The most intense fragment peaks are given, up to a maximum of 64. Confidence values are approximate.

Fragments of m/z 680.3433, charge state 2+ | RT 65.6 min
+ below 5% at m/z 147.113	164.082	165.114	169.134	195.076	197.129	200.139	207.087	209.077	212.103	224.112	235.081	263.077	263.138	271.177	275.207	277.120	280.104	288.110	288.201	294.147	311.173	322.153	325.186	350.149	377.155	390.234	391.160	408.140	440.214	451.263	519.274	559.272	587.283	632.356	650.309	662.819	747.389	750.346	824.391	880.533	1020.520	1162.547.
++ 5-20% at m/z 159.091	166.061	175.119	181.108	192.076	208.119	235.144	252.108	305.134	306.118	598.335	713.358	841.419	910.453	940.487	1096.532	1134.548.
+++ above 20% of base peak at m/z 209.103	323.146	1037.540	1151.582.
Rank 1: AHNPVQDFYLR [99%]
Calculated monoisotopic mass: 1358.6731 Da
Precursor error: -0.8 ppm
Bond coverage: 9 of 10
Protein match: Extracellular ligand-binding receptor (Rmet_1226, Q1LP14)
Protein positions: 361-371
What each peak is:
y1	175.12
y2	288.20
y3	451.26
y4	598.34
y5	713.36
y6	841.42
y7	940.49
y8	1037.54
y9	1151.58
b2	209.10
b3	323.15
y2-NH3	271.18
y6-NH3	824.39
y8-NH3	1020.52
y9-NH3	1134.55
b3-H2O	305.13
b3-NH3	306.12
a2	181.11
PV-CO internal	169.13
PV internal	197.13
NP internal	212.10
HN-CO internal	224.11
HN internal	252.11
NPV internal	311.17
PVQ internal	325.19
QDF internal	391.16
PVQD internal	440.21
PVQDF internal	587.28
PVQDFY internal	750.35

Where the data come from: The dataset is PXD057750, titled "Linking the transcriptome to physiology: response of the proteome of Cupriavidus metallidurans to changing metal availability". The biological material was derived from Cupriavidus metallidurans CH34. Conditions of this sample: medium: Tris-buffered mineral salt medium with sodium gluconate. Digestion protease: trypsin. Run on Orbitrap Exploris 480, fragmented with HCD.